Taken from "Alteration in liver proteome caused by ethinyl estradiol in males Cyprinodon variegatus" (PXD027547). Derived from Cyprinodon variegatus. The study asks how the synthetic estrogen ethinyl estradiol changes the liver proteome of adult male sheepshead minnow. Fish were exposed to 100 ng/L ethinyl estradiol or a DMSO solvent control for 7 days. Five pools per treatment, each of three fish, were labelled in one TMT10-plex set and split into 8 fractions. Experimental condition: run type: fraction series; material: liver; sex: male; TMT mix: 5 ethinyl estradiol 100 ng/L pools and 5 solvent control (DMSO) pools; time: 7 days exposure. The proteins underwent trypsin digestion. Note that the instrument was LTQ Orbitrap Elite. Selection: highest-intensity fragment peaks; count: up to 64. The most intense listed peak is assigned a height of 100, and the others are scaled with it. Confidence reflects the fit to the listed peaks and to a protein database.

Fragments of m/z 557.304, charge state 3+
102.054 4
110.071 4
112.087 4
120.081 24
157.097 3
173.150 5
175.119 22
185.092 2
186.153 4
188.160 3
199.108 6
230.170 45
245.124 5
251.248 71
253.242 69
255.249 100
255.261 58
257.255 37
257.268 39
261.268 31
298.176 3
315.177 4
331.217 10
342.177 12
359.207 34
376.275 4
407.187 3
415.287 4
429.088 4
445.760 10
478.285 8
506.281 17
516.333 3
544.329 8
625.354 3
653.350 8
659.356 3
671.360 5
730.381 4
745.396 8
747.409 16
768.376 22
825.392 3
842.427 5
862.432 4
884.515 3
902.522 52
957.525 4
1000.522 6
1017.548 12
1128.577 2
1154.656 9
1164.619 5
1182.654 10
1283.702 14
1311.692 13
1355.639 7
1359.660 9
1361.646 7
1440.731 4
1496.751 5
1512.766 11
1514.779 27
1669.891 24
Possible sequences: {"[+229.1629]-EFFN[+0.9840]GK[+229.1629]EPSR": "confident, 99%"}
Calculated monoisotopic mass: 1668.8877 Da
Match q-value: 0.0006
Protein match: Endoplasmic reticulum chaperone BIP (A0A3Q2EDD4)
Position in protein: 375-384
Species: Cyprinodon variegatus
Interpreted peaks: [(102.05, "immonium E"), (112.09, "immonium R-NH3"), (120.08, "immonium F"), (175.12, "y1+"), (230.17, "cleaved tag"), (245.12, "y2-NH3+"), (331.22, "a1+"), (342.18, "y3-NH3+"), (359.21, "b1+"), (478.29, "a2+"), (506.28, "b2+"), (544.33, "internal GK[+229.1629]E"), (625.35, "a3+"), (653.35, "b3+"), (659.36, "internal N[+0.9840]GK[+229.1629]E"), (768.38, "b4+"), (825.39, "b5+"), (884.52, "y6-H2O+"), (902.52, "y6+"), (1000.52, "y7-NH3+"), (1017.55, "y7+"), (1154.66, "a6+"), (1164.62, "y8+"), (1182.65, "b6+"), (1283.70, "a7+"), (1311.69, "b7+"), (1669.89, "prec+")]